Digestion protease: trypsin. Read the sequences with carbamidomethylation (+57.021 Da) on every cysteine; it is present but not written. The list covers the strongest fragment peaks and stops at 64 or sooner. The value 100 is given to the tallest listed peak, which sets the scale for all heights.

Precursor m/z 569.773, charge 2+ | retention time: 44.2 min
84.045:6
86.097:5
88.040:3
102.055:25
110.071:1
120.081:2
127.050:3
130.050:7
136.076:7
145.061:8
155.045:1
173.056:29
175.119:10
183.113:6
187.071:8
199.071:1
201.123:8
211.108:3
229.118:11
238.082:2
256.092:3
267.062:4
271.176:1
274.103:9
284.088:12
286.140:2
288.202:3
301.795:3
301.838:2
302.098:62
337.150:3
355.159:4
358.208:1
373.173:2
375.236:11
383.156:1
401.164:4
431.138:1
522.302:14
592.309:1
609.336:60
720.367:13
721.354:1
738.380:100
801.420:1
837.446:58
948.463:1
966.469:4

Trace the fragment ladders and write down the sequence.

The precursor ion at m/z 569.773 carries charge 2+, so its neutral mass is 1137.531 Da.

y series from the C-terminal end, starting value H2O + H+ (19.018):
y1 175.119: +156.101 = R
y2 288.202: +113.083 = L/I
y3 375.236: +87.034 = S
y4 522.302: +147.066 = F
y5 609.336: +87.034 = S
y6 738.380: +129.044 = E
y7 837.446: +99.066 = V
Subtracting the last y ion from MH+: 301.09 = a gap that could be D + W

The b ions, taken from the N-terminus, build up from a proton (1.007):
b2 173.056: +172.049 = a gap that could be D + G
b3 302.098: +129.042 = E
b4 401.164: +99.066 = V

Reading, N- to C-terminus: (172.049 Da)EVESFSLR (unresolved stretches are given as masses). L = Leu or Ile.

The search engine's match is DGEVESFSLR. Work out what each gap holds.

- DG: calculated 172.048, observed 172.049
Calculated mass 1137.530 Da; observed 1137.531 Da.

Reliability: 99%
Fragment matches: 84.045 [Imm-E-H2O] | 86.097 [Imm-L/I] | 88.040 [a1] | 102.055 [Imm-E] | 120.081 [Imm-F] | 145.061 [a2] | 155.045 [b2-H2O] | 173.056 [b2] | 175.119 [y1] | 183.113 [internal SL-H2O] | 187.071 [internal GE] | 201.123 [internal SL] | 211.108 [internal EV-H2O] | 229.118 [internal EV] | 271.176 [y2-NH3] | 274.103 [a3] | 284.088 [b3-H2O] | 286.140 [internal GEV] | 288.202 [y2] | 302.098 [b3] | 358.208 [y3-NH3] | 373.173 [a4] | 375.236 [y3] | 383.156 [b4-H2O] | 401.164 [b4] | 522.302 [y4] | 592.309 [y5-NH3] | 609.336 [y5] | 720.367 [y6-H2O] | 721.354 [y6-NH3] | 738.380 [y6] | 837.446 [y7]